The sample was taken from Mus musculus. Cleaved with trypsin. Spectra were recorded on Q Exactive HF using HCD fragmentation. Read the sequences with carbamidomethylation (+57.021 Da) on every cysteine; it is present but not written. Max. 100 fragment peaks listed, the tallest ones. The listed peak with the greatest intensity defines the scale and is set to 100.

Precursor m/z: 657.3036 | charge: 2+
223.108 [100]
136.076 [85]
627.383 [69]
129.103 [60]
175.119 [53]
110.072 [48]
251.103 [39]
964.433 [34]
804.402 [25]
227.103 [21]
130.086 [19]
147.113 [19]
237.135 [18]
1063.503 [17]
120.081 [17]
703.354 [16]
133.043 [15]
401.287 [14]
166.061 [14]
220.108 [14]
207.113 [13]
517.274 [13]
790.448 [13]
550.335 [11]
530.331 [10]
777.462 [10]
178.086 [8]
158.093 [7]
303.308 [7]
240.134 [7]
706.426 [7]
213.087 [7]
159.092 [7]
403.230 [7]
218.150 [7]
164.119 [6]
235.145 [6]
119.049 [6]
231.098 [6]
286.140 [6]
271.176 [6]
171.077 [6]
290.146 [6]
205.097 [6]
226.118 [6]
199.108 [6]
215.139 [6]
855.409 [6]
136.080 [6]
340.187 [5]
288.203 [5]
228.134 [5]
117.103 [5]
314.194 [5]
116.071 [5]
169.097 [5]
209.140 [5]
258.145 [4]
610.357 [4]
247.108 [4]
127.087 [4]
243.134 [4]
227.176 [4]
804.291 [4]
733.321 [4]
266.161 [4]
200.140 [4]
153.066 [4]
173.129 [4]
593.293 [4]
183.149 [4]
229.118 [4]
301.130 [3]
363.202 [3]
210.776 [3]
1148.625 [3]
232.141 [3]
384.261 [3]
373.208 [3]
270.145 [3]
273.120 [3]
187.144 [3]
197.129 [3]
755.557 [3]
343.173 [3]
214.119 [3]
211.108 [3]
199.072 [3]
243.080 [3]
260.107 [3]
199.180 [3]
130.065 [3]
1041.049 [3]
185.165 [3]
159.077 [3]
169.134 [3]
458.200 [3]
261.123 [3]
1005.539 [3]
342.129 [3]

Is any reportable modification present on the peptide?
No, nothing to report.

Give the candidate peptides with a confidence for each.
SYVCTWNLDR (prob. 0.99)

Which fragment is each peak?
133.043 imm(C(cam)), 136.076 imm(Y), 158.093 y1-NH3, 159.092 imm(W), 175.119 y1, 223.108 a2, 251.103 b2, 273.120 y2-NH3, 290.146 y2, 343.173 y5-H2O++, 403.230 y3, 517.274 y4, 703.354 y5, 804.402 y6, 964.433 y7, 1063.503 y8

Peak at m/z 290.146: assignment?
For m/z 290.146, the assignment is y2: the last 2 residues (DR), charge 1+.

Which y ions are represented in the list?
y1, y2, y3, y4, y5, y6, y7 and y8.

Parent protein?
Cytoplasmic dynein 2 intermediate chain 2 (Dync2i2, Q5U4F6), residues 194 to 203.